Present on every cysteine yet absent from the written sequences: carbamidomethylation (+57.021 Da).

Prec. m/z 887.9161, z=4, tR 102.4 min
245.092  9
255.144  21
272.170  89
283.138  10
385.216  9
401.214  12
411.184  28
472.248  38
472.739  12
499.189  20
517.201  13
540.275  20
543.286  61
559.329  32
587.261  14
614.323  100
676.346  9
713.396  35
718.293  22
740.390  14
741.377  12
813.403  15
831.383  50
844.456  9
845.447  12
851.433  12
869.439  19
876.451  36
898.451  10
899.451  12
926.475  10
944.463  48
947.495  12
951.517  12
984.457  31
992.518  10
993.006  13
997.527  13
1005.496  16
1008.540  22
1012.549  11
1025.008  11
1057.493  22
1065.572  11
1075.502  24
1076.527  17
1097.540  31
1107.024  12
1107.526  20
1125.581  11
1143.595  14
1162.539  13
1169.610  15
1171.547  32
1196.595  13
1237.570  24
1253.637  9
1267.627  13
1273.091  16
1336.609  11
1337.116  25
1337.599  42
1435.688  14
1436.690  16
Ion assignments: y2 +PR = 272.170 | y3 +E = 401.214 | y4 +A = 472.248 | y5 +A = 543.286 | y6 +A = 614.323 | y7 +V = 713.396 | y8 +Y = 876.451 | y9 +E = 1005.496 | y10 +A = 1076.527 | y12 +EM = 1336.609 | y13 +V = 1435.688 | y25++ = 1237.570 | b5 = 587.261 | b6 +M = 718.293 | b7 +I = 831.383 | b8 +L = 944.463 | b8++ = 472.739 | b9 +M = 1075.502 | b10 +S = 1162.539 | b21++ = 1057.493 | b22++ +V = 1107.024 | b23++ +E = 1171.547 | b26++ +MAE = 1337.116 | y2-NH3 = 255.144 | b22++ isotope = 1107.526 | y13 isotope = 1436.690
Top hit: SMRPDMILMSGGTDGGAVTHVVEMAEYVAAAEPR
Match probability: 0.99
Formula: C149H242N42O50S4
Explained intensity: 57%
Bond coverage: 18 of 33
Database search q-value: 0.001
From protein: Methylaspartate mutase (NITMOv2_3302, A0A0K2GFF6)
Protein's organism: Nitrospira moscoviensis
Observed mass: 3547.635 Da

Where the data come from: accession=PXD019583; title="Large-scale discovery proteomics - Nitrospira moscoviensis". Sample: Nitrospira moscoviensis. Sample details: run type: fraction series; strain: M-1; genome: NZ_CP011801.1; material: cells; medium: NOB mineral salts medium with nitrite; setting: membrane bioreactor, steady state; extract: soluble protein fraction, high pH reversed-phase fractionated; fraction: high pH fraction 6. The protease here was trypsin. The measurements were made on Q Exactive.